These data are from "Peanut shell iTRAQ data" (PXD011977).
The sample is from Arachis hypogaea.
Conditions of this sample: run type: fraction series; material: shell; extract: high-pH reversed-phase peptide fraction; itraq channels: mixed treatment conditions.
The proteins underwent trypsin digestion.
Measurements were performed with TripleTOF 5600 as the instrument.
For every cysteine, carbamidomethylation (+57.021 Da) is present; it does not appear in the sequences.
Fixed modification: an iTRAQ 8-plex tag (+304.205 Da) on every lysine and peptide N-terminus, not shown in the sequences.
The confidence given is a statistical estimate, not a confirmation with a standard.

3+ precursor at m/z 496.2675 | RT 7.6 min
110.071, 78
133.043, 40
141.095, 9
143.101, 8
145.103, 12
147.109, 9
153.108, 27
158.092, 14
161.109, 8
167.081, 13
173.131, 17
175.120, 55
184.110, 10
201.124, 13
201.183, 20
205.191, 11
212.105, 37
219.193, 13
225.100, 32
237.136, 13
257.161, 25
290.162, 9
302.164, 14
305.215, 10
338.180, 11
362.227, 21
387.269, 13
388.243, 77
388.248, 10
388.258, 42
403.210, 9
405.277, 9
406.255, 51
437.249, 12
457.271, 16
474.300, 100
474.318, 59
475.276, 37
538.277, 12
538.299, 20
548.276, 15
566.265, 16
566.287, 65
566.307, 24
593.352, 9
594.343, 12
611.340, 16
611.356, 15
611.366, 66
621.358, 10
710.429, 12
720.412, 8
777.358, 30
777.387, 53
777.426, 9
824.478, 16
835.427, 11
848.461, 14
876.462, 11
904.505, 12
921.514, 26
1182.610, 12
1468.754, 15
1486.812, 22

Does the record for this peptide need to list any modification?
No reportable modification.

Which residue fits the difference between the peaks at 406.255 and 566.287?
The difference is 160.032, which corresponds to cysteine (C) with carbamidomethylation, residue mass 160.031.

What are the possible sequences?
  TCPNVHSIVR, 99%

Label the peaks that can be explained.
y4 at 474.300; immonium H at 110.071; y5 at 611.366; b2 at 566.287; y1 at 175.120; b4 at 777.387; b1 at 406.255; immonium C(cam) at 133.043; int HS at 225.100; y8 at 921.514; y2-NH3 at 257.161; precursor at 1486.812; a2 at 538.299; y7 at 824.478; y4-NH3 at 457.271; b2-H2O at 548.276; a5 at 848.461; y1-NH3 at 158.092; int SI at 201.124; y3 at 387.269; int VHSI at 437.249; y8-NH3 at 904.505; y5-NH3 at 594.343; y6 at 710.429; b5 at 876.462; int HSI at 338.180; y5-H2O at 593.352

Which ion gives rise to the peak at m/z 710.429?
It is y6 at m/z 710.429: the last 6 residues (VHSIVR), charge 1+.

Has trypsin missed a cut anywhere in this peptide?
No.